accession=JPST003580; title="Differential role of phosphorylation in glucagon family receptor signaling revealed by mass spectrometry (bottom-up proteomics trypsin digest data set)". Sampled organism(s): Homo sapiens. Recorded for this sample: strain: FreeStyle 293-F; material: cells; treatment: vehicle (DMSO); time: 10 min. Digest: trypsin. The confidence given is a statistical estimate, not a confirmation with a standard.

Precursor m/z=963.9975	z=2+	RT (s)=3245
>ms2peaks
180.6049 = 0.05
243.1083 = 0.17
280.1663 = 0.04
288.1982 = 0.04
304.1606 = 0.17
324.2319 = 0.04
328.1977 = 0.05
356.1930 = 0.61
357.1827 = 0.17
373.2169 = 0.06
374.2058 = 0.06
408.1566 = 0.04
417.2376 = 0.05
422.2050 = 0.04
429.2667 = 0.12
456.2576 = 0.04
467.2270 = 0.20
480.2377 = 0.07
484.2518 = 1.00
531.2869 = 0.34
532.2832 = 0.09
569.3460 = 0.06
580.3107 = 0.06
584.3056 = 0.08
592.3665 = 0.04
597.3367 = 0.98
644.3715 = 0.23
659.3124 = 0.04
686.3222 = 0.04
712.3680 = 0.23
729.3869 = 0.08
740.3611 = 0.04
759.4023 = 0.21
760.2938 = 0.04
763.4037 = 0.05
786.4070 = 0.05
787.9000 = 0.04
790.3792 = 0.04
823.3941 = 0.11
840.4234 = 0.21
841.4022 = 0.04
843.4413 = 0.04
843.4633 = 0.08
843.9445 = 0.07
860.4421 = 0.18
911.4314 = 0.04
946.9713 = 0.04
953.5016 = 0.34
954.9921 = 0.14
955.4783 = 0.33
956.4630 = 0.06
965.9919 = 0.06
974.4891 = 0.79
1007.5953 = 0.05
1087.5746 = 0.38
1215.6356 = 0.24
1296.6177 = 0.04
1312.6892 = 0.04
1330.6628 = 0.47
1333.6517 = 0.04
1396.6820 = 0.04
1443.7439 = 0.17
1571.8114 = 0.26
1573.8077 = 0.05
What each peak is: 304.16 y2, 531.29 y4, 644.37 y5, 759.40 y6, 860.44 y7, 974.49 y8, 1087.57 y9, 1215.64 y10, 1330.66 y11, 1443.74 y12, 1571.81 y13, 786.41 y13²⁺, 243.11 b2, 356.19 b3, 484.25 b4, 597.34 b5, 712.37 b6, 840.42 b7, 953.50 b8, 467.23 b4-NH3, 580.31 b5-NH3, 823.39 b7-NH3, 328.20 a3, 456.26 a4, 954.99 precursor-H2O²⁺, 955.48 precursor-NH3²⁺
Possible peptides: {"[Carbamidomethyl]-ANLQIDQINTDLNLER": "leaning"}